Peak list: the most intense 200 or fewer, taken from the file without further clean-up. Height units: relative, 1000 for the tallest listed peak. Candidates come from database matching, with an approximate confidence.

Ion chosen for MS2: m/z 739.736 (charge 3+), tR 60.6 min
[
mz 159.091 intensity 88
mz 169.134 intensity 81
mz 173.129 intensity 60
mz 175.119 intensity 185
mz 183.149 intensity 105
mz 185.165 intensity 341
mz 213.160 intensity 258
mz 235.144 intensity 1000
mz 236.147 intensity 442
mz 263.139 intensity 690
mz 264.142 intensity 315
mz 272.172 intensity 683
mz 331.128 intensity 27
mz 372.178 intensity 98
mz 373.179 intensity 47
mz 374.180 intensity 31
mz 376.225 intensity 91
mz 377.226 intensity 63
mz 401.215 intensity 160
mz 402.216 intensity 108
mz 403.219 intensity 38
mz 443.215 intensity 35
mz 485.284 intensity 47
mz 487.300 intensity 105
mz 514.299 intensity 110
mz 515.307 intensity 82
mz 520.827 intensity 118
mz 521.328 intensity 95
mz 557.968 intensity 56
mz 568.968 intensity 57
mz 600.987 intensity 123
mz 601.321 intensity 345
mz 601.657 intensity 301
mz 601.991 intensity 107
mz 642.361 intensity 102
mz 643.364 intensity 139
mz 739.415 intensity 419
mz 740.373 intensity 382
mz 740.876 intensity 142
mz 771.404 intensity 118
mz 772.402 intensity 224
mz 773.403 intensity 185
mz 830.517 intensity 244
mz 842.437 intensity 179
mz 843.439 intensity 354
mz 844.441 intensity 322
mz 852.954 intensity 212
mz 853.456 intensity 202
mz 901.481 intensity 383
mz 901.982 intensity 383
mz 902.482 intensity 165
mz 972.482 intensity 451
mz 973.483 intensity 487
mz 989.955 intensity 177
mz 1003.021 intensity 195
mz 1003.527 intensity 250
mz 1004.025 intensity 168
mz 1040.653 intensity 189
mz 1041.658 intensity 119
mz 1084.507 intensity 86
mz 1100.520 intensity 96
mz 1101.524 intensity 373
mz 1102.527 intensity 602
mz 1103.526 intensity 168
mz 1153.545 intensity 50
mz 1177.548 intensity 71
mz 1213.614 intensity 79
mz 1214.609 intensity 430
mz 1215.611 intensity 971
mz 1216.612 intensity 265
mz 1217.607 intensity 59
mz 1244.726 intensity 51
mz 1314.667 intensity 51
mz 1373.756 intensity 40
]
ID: VLMENEKEGFPITALREIK
Probability: 0.90
PTMs: none | Molecular formula: C99H165N25O30S | Monoisotopic mass: 2216.1875 Da | Intensity explained: 16% | Source protein: Cyclin-dependent kinase 9 (Cdk9, Q99J95) | Protein positions: 50-68 | Neutral mass: 2216.186 Da | Order not fixed by the main ion series: V1-L2, M3-K7, G9-F10, P11-I12, T13-K19
Ions assigned:
mz,ion
185.165,a2
213.160,b2
520.827,y9(2+)
521.328,y9(2+) M+1
830.517,y7
973.483,b8
1003.021,y17(2+)
1003.527,y17(2+) M+1
1004.025,y17(2+) M+2
1040.653,y9
1041.658,y9 M+1
1177.548,b10
1244.726,y11
1373.756,y12
Another precursor seems to contribute: YVLEEAEQLEPR, charge 2, m/z 738.37; its peaks: y1 175.119, b2 263.139, y2 272.172, b3 376.225, y3 401.215, y4 514.299, y5 642.361, y6 771.404, y7 842.437, y9 1100.520, y10 1213.614

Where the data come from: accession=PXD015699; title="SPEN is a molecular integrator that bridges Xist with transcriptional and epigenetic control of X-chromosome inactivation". The sample is from Mus musculus. Protease used: trypsin. MS instrument: Q Exactive HF-X | fragmentation: HCD.